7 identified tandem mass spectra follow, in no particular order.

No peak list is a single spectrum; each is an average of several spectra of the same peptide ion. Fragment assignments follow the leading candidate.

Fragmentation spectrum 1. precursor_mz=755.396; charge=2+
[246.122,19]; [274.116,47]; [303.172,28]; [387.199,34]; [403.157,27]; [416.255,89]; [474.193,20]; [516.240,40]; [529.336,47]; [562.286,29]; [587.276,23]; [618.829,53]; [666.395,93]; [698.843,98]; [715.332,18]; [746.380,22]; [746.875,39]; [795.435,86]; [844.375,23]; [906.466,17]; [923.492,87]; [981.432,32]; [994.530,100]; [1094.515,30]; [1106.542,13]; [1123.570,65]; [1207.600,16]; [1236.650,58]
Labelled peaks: 246.122 is a2; 274.116 is b2; 303.172 is y3; 387.199 is b3; 403.157 is int C[Carbamidomethyl]LE; 416.255 is y4; 474.193 is int C[Carbamidomethyl]LEA; 516.240 is b4; 529.336 is y5; 562.286 is y10++; 587.276 is b5; 618.829 is y11++; 666.395 is y6; 698.843 is y12++; 715.332 is b6; 746.380 is parent-H2O++; 746.875 is parent-NH3++; 795.435 is y7; 844.375 is b7; 906.466 is y8-NH3; 923.492 is y8; 981.432 is b8; 994.530 is y9; 1094.515 is b9; 1106.542 is y10-NH3; 1123.570 is y10; 1207.600 is b10; 1236.650 is y11
Candidates:
1) LC[Carbamidomethyl]LEAQEHILAGR | 99%

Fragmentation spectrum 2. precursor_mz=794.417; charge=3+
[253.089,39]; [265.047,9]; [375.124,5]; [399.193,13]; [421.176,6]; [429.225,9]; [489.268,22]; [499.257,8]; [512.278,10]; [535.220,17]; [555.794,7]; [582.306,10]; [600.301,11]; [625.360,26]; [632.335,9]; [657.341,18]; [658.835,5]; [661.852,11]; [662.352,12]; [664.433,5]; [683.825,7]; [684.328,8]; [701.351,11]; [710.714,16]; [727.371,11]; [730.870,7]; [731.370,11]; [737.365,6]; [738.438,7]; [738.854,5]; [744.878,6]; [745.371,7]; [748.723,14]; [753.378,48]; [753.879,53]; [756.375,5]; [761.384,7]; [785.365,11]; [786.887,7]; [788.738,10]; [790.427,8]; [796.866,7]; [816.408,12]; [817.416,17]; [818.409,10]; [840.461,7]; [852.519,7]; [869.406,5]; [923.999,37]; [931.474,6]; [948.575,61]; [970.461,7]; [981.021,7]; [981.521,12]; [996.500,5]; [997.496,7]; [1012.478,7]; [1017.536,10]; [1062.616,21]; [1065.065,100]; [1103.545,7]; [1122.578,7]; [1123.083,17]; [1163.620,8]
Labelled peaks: 253.089 is b2; 421.176 is b4; 429.225 is y8++; 489.268 is y5; 535.220 is b5; 684.328 is y7-NH3; 701.351 is y7; 748.723 is y21+++; 753.879 is b14-H2O++; 788.738 is parent-NH3+++; 790.427 is y14++; 923.999 is y17++; 981.021 is y18++; 981.521 is y18++ M+1; 1065.065 is y20++; 1122.578 is y21++; 1123.083 is y21++ M+1
Candidates:
1) HDPANPAVFSIYLVRPDGSGLR | 90%

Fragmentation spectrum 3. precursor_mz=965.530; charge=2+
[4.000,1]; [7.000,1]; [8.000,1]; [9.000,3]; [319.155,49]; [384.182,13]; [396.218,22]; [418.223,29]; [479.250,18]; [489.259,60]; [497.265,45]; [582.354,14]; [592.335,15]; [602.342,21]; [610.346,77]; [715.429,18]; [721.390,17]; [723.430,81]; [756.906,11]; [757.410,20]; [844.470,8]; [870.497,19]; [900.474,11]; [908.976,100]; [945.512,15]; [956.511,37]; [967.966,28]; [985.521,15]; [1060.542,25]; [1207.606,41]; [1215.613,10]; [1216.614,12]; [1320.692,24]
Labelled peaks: 319.155 is y3; 384.182 is int PGGAT; 396.218 is b5; 418.223 is y4; 479.250 is b6-H2O; 489.259 is y5; 497.265 is b6; 582.354 is a7; 592.335 is b7-H2O; 602.342 is y6; 610.346 is b7; 715.429 is y7; 723.430 is b8; 844.470 is y8; 870.497 is b9; 908.976 is y18++; 945.512 is y9; 956.511 is parent-H2O++; 985.521 is b10; 1060.542 is y10; 1207.606 is y11; 1215.613 is b12; 1216.614 is b12 M+1; 1320.692 is y12
Candidates:
1) IPGGATLIFDTELIAVN[Deamidated]GK | 99%

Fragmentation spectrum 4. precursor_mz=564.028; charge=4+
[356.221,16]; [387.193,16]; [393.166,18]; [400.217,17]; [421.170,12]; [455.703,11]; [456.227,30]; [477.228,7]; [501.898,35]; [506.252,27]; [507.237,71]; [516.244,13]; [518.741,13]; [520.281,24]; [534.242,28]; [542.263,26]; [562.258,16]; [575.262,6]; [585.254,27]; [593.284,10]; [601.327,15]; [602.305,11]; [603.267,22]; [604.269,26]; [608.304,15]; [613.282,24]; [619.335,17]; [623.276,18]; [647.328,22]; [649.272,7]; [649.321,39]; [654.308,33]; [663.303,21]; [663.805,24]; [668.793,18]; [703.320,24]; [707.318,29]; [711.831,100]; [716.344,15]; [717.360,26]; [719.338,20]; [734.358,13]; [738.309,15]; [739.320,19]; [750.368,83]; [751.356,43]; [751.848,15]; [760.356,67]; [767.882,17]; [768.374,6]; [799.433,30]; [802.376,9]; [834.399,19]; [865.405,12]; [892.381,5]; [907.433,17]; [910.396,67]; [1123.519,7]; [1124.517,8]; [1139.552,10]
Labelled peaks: 421.170 is int GESF; 456.227 is y4; 477.228 is int ESFI; 506.252 is a5; 507.237 is y14+++; 516.244 is b5-H2O; 518.741 is y9++; 534.242 is b5; 562.258 is y10++; 575.262 is y5-H2O; 593.284 is y5; 604.269 is y11-NH3++; 613.282 is int PPTTSE; 619.335 is a6; 647.328 is b6; 654.308 is y12-H2O++; 663.303 is y12++; 663.805 is y12++ M+1; 703.320 is y13-NH3++; 707.318 is y6; 711.831 is y13++; 716.344 is b7-H2O; 734.358 is b7; 751.356 is y14-H2O++; 751.848 is y14-NH3++; 760.356 is y14++; 907.433 is y8; 1123.519 is y10; 1124.517 is y10 M+1
Candidates:
1) LGESFISPPTTSESINHSHGR | 99%

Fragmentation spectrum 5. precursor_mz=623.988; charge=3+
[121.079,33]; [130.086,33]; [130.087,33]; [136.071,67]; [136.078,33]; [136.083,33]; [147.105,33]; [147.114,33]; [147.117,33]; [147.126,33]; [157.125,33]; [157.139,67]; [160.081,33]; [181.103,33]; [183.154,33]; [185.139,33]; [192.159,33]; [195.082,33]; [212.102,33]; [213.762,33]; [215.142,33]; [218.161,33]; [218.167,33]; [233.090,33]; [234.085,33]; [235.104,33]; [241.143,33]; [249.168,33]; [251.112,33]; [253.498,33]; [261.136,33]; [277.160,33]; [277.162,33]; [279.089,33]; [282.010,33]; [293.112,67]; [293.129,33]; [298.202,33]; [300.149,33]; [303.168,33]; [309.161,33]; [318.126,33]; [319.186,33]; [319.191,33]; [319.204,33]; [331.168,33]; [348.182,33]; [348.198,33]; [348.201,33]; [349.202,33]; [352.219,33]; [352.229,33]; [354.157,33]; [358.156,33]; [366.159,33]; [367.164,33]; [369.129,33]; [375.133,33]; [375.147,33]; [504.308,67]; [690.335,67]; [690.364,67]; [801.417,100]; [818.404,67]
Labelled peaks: 130.086 is y1-NH3; 136.078 is Imm-Y; 147.114 is y1; 157.139 is a2; 319.191 is y3; 348.198 is b3; 690.364 is y6; 801.417 is y7-NH3; 818.404 is y7
Candidates:
1) LAYIALDYEQELETAK | 90%

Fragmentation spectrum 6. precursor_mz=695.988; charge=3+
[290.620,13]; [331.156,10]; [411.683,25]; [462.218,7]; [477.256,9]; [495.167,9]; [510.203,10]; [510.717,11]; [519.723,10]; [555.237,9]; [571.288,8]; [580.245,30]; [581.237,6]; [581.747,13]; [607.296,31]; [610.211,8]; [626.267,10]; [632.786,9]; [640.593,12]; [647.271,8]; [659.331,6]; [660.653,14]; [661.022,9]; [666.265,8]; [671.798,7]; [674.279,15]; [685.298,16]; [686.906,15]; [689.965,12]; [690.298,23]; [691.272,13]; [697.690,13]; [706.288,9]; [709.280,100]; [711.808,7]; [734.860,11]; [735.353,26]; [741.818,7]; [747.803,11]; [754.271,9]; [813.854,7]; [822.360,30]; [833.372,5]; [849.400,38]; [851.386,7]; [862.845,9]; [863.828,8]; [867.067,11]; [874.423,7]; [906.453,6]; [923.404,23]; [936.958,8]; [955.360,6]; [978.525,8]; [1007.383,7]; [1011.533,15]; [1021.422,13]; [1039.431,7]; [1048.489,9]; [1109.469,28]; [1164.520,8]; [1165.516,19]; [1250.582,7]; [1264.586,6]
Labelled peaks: 290.620 is b6++; 411.683 is b8++; 510.717 is b10-H2O++; 519.723 is b10++; 555.237 is b11++; 580.245 is b6; 607.296 is y5; 632.786 is y11++; 689.965 is parent-H2O+++; 690.298 is parent-NH3+++; 691.272 is b7-H2O; 709.280 is b7; 735.353 is y6; 822.360 is b8; 849.400 is y7; 923.404 is b9; 1021.422 is b10-NH3; 1048.489 is y9; 1109.469 is b11
Candidates:
1) HDGAQAELTDAQNQMESIK | 99%

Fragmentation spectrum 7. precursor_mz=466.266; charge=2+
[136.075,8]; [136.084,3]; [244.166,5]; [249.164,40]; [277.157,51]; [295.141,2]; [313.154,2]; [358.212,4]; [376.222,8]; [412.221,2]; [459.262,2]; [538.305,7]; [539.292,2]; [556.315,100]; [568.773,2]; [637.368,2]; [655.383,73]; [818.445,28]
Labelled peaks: 136.075 is Imm-Y; 244.166 is y2; 249.164 is a2; 277.157 is b2; 295.141 is int PTN-H2O; 313.154 is int PTN; 358.212 is y3; 376.222 is b3; 412.221 is int VPTN; 459.262 is y4; 538.305 is y5-H2O; 539.292 is y5-NH3; 556.315 is y5; 637.368 is y6-H2O; 655.383 is y6; 818.445 is y7
Candidates:
1) IYVPTNPK | 99%

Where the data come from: Sample source (organism): Zea mays. Fragmentation = CID.